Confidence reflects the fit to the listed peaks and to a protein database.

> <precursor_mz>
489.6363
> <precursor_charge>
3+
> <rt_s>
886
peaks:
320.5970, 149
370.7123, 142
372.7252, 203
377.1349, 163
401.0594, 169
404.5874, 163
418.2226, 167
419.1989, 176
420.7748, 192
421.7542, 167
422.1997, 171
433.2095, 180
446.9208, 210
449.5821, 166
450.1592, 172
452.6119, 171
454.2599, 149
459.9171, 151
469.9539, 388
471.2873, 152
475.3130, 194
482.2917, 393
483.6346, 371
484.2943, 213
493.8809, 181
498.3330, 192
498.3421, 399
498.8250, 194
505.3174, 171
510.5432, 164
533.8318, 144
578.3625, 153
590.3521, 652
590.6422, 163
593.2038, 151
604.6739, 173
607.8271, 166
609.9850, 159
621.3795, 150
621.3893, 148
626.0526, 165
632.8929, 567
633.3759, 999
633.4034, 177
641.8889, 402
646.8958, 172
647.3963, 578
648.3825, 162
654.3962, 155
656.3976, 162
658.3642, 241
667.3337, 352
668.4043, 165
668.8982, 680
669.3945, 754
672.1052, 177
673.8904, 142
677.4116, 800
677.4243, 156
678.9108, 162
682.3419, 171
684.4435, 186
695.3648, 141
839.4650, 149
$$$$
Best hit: LAAQSRRSVPLLR [99%]
Elemental formula: C63H115N23O17
Explained intensity: 42%
Cleavages seen: 8 of 12
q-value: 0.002
Neutral mass: 1465.887 Da
Peak identities:
y4 498.3421
y6 +SV 684.4435
y7²⁺ +R 420.7748
y8²⁺ +R 498.8250
y11²⁺ +AQS 641.8889
y12²⁺ +A 677.4116
b11²⁺ 590.3521
b12²⁺ +L 646.8958
y9-NH3²⁺ 533.8318
y11-H2O²⁺ 632.8929
y11-NH3²⁺ 633.3759
y12-H2O²⁺ 668.4043
y12-NH3²⁺ 668.8982
precursor-H2O³⁺ 483.6346
y12-NH3²⁺+i 669.3945

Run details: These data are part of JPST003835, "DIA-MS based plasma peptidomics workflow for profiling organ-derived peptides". Species of origin: Mus musculus. Experimental condition: material: liver; extract: endogenous peptide extract. The spectra come from peptides that were not subjected to protease digestion. The spectra were recorded on timsTOF HT.